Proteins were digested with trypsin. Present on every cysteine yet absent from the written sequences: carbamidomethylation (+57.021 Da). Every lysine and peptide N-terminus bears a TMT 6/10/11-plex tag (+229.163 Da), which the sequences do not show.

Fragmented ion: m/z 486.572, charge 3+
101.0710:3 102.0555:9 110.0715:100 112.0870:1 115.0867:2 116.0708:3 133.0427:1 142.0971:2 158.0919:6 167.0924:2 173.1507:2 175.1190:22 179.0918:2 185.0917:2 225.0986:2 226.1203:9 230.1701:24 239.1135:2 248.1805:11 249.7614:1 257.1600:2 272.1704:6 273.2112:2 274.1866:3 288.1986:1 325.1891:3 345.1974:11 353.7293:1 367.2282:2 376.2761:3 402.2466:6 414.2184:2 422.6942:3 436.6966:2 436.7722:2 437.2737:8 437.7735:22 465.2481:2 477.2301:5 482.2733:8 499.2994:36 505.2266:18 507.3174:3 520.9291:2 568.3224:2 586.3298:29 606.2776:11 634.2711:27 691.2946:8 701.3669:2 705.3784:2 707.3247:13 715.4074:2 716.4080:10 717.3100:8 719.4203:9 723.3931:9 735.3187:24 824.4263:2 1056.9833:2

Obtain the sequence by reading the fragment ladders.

A precursor at m/z 486.572 with charge 3+ means a neutral mass of 1456.694 Da.

y ions in order from the C-terminus, measured from water plus a proton (19.018):
y1 175.1190: +156.1012 = R
y2 274.1866: +99.0676 = V
y3 402.2466: +128.0600 = Q
y4 499.2994: +97.0528 = P
y5 586.3298: +87.0304 = S
y6 723.3931: +137.0633 = H
Taking the last y ion from MH+ leaves 734.31 = a gap, left open

b ladder, read from the N-terminal end, beginning with a proton (1.007):
b1 345.1974: +344.1901 = D with the terminal +229.16
b2 505.2266: +160.0292 = C(+57.02)
b3 634.2711: +129.0445 = E
b4 735.3187: +101.0476 = T

Peptide: DCETHSPQVR | calculated mass: 1456.693 Da.

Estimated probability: 99%
Peak identities: y1 = 175.1190; y2 = 274.1866; y3 = 402.2466; y4 = 499.2994; y5 = 586.3298; y6 = 723.3931; b1 = 345.1974; b2 = 505.2266; b3 = 634.2711; b4 = 735.3187; b5++ = 436.6966; y1-NH3 = 158.0919; y2-NH3 = 257.1600; y4-NH3 = 482.2733; y5-H2O = 568.3224; y6-H2O = 705.3784; b4-H2O = 717.3100; a2 = 477.2301; a3 = 606.2776; a4 = 707.3247; internal SP = 185.0917; internal HS = 225.0986; internal PQ = 226.1203; internal TH = 239.1135; internal PQV = 325.1891; immonium Q = 101.0710; immonium E = 102.0555; immonium H = 110.0715; immonium R-NH3 = 112.0870; immonium C(cam) = 133.0427; intact tag = 230.1701